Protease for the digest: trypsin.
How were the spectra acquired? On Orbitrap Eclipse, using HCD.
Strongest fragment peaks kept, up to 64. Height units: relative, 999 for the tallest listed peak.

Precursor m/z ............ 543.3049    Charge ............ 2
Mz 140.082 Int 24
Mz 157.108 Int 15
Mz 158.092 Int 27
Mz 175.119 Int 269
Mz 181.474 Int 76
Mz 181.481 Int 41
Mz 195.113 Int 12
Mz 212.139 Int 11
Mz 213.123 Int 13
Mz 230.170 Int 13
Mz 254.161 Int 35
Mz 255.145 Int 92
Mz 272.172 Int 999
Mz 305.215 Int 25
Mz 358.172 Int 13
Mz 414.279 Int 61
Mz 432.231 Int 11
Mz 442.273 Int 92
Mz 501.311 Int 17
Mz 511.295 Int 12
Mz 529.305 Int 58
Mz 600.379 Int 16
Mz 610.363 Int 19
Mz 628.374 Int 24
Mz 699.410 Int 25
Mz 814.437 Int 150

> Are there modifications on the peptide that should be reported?
Yes, the peptide is modified: a TMTpro tag on the N-terminus.

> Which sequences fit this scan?
[TMTpro]-HSVADPR
Confidence in the match: 99%
Alternative assignments: n/a

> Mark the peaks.
m/z 157.108: y1-H2O
m/z 158.092: y1-NH3
m/z 175.119: y1
m/z 254.161: y2-H2O
m/z 255.145: y2-NH3
m/z 272.172: y2
m/z 305.215: cleaved tag
m/z 414.279: a1
m/z 442.273: b1
m/z 501.311: a2
m/z 511.295: b2-H2O
m/z 529.305: b2
m/z 600.379: a3
m/z 610.363: b3-H2O
m/z 628.374: b3
m/z 699.410: b4
m/z 814.437: b5

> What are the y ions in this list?
y1 and y2.

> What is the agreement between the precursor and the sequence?
That is an error of +0.2 ppm, since the calculated m/z is 543.3048.

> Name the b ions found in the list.
b1, b2, b3, b4 and b5.

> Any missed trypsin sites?
Zero.